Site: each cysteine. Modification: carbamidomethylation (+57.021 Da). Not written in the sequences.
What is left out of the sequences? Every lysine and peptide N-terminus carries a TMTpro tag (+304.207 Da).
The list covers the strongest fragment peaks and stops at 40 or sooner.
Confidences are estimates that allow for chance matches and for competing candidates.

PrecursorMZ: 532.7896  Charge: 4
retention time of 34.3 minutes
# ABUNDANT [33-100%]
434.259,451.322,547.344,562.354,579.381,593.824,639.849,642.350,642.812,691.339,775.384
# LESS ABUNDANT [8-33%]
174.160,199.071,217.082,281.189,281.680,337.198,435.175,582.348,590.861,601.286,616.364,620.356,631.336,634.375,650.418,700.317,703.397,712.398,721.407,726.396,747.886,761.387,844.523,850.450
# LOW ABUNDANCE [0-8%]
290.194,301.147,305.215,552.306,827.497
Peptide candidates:
#1 ELSSEPRT(+79.97)PPAQK: high, 99%
Molecular formula: C77[13C]14H153N20[15N]4O31P | Error: +3.3 ppm | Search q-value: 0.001 | Observed mass: 2127.129 Da | Order not fixed by the main ion series: P6-R7
Matched peaks: {"451.322": "y1", "579.381": "y2", "290.194": "y2^2", "650.418": "y3", "844.523": "y5", "639.849": "y8^2", "747.886": "y10^2", "434.259": "b1", "547.344": "b2", "634.375": "b3", "721.407": "b4", "850.450": "b5", "552.306": "b7^2", "642.812": "b8^2", "691.339": "b9^2", "775.384": "b11^2", "562.354": "y2-NH3", "281.680": "y2-NH3^2", "827.497": "y5-NH3", "590.861": "y8-H3PO4^2", "631.336": "y8-NH3^2", "616.364": "b3-H2O", "703.397": "b4-H2O", "593.824": "b8-H3PO4^2", "642.350": "b9-H3PO4^2", "726.396": "b11-H3PO4^2", "199.071": "int(SE-H2O)", "217.082": "int(SE)", "435.175": "int(PRT(+79.97))", "700.317": "int(PRT(+79.97)PPA)", "305.215": "intact tag"}

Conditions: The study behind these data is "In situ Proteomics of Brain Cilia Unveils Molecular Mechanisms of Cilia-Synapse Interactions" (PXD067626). Species of origin: Mus musculus. Proteins were digested with trypsin. Fragmented using HCD.